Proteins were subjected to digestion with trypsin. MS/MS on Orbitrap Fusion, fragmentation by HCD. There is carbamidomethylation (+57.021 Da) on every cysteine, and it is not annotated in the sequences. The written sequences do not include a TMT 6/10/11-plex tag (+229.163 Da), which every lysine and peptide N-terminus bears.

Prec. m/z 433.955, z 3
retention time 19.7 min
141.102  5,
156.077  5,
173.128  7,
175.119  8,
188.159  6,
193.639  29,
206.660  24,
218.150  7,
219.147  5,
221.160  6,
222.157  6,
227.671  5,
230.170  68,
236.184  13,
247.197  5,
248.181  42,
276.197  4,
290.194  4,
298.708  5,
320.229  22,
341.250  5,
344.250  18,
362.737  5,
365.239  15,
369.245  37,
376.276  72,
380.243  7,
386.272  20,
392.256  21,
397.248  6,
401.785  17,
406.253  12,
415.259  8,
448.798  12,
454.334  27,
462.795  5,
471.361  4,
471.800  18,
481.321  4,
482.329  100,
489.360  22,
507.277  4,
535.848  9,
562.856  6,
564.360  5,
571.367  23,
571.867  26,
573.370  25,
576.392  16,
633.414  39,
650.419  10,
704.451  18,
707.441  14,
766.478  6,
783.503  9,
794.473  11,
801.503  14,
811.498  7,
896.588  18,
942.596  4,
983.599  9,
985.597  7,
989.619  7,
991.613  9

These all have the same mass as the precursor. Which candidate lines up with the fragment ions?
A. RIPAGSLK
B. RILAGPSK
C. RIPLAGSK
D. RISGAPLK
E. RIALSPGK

Choice A (RIPAGSLK).

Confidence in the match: high
Fragment matches: b2-NH3 at 482.329, y1 at 376.276, whole tag at 230.170, y4 at 633.414, b1++ at 193.639, y2 at 489.360, b1 at 386.272, y5 at 704.451, y3 at 576.392, b5-NH3 at 707.441, y6 at 801.503, b6++ at 406.253, b6-NH3 at 794.473, b4-NH3 at 650.419, a6 at 783.503, b6 at 811.498, b6-H2O++ at 397.248, b3++ at 298.708, b7++ at 462.795, b5++ at 362.737, b3-NH3++ at 290.194, a2 at 471.361